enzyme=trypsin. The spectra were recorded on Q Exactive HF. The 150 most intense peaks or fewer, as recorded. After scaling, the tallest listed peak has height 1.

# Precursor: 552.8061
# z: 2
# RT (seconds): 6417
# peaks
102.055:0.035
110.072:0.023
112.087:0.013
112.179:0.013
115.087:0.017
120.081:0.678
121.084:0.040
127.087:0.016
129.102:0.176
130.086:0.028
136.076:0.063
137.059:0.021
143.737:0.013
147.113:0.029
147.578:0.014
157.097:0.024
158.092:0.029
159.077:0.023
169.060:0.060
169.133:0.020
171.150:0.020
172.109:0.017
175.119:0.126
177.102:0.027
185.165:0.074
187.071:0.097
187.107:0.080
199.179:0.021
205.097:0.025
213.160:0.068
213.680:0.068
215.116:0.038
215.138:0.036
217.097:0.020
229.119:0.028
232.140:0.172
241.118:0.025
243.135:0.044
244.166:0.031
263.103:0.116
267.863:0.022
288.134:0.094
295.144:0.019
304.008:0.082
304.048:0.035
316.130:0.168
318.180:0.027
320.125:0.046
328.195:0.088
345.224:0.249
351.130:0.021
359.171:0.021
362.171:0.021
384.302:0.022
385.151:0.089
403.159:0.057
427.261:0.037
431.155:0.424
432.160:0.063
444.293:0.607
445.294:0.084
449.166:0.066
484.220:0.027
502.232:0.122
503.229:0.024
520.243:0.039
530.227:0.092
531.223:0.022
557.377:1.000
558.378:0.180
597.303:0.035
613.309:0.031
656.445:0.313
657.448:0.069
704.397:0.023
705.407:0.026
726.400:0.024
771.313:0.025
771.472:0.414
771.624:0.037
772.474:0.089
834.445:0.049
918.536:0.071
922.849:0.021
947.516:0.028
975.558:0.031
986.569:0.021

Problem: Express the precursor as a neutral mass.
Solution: The value is 1103.598 Da, the product of (m/z − 1.00728) and 2.

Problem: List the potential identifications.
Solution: EGFDVIVLGR
How sure: 99%

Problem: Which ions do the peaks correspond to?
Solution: 175.119 (y1 +R), 232.140 (y2 +G), 345.224 (y3 +L), 444.293 (y4 +V), 557.377 (y5 +I), 656.445 (y6 +V), 771.472 (y7 +D), 918.536 (y8 +F), 975.558 (y9 +G), 187.071 (b2 +EG), 449.166 (b4 +FD), 158.092 (y1-NH3), 215.116 (y2-NH3), 328.195 (y3-NH3), 427.261 (y4-NH3), 169.060 (b2-H2O), 316.130 (b3-H2O), 431.155 (b4-H2O), 530.227 (b5-H2O), 102.055 (a1), 159.077 (a2), 177.102 (int GF-CO), 185.165 (int VI-CO), 205.097 (int GF), 213.160 (int VI), 263.103 (int FD), 320.125 (int GFD), 362.171 (int FDV), 112.087 (immonium R-NH3), 120.081 (immonium F), 121.084 (immonium F iso1), 432.160 (b4-H2O iso1), 445.294 (y4 iso1), 558.378 (y5 iso1), 657.448 (y6 iso1), 772.474 (y7 iso1)

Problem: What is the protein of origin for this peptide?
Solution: Exodeoxyribonuclease 7 large subunit (xseA, A0AAI8MMK3), residues 194 to 203.

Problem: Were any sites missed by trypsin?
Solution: Missed sites: 0.

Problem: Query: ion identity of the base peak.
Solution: m/z: 557.377 | Ion: y5 | Description: the last 5 residues (IVLGR), charge 1+